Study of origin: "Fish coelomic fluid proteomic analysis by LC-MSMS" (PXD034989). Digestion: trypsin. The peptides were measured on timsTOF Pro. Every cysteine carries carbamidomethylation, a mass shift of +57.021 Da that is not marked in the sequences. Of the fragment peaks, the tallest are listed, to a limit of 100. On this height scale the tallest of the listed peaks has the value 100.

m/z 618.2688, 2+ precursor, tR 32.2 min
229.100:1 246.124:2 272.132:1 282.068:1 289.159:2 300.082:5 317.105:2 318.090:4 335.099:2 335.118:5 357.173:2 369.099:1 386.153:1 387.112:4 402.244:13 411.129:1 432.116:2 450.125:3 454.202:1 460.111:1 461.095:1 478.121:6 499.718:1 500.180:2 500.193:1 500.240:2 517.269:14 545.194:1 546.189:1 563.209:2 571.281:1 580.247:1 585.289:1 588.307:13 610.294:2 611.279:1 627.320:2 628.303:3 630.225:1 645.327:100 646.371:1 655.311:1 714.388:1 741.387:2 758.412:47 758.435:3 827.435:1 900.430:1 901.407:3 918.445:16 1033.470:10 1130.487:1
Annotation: 289.16 = y2 +NR, 402.24 = y3 +L, 517.27 = y4 +D, 588.31 = y5 +A, 645.33 = y6 +G, 758.41 = y7 +L, 918.45 = y8 +C, 1033.47 = y9 +D, 318.09 = b3 +DSD, 478.12 = b4 +C, 272.13 = y2-17, 500.24 = y4-17, 571.28 = y5-17, 627.32 = y6-18, 628.30 = y6-17, 741.39 = y7-17, 900.43 = y8-18, 901.41 = y8-17, 300.08 = b3-18, 460.11 = b4-18, 450.13 = a4, 357.17 = internal-LGAD
ID: DSDCLGADLNR
Confidence in the match: high
Formula: C47H78N16O21S | Calculated monoisotopic mass: 1234.5248 Da | Error: -1.4 ppm | Source protein: Carboxypeptidase B2 (cpb2, A0A8C2FSE3) | Protein positions: 249-259 | Neutral mass: 1234.523 Da | Order not shown by the fragments: D1-S2, N10-R11